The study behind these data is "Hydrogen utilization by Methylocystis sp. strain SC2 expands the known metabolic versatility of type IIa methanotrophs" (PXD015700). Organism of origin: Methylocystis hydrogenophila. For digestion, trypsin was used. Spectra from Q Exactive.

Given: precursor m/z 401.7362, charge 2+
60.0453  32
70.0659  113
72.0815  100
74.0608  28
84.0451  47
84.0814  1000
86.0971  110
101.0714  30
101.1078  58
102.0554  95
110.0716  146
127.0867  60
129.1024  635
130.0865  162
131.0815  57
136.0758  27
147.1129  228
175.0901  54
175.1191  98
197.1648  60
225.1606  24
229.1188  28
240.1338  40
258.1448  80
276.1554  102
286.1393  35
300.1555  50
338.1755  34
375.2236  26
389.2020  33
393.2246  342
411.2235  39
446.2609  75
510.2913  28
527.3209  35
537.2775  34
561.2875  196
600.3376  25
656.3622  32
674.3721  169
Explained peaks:
immonium V: 72.0815
immonium E-H2O: 84.0451
immonium K-NH3: 84.0814
immonium L/I: 86.0971
a1: 101.1078
immonium E: 102.0554
y1-H2O: 129.1024
y1-NH3: 130.0865
y1: 147.1129
b2-NH3: 225.1606
y2-H2O: 258.1448
y2: 276.1554
internal-AVD: 286.1393
parent-NH3^2+: 393.2246
b5-NH3: 510.2913
b5: 527.3209
y5: 561.2875
b6: 656.3622
y6: 674.3721
Proposed sequence: KIAVDEK, 95%
PTMs: none
Formula: C35H63N9O12
Precursor mass error: -2.2 ppm
Cleavages seen: 4 of 6
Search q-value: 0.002
Protein: KilA-N domain-containing protein (LMG27198_16120, A0A9W6GTH9)
Residues the ladder does not order: A3-D5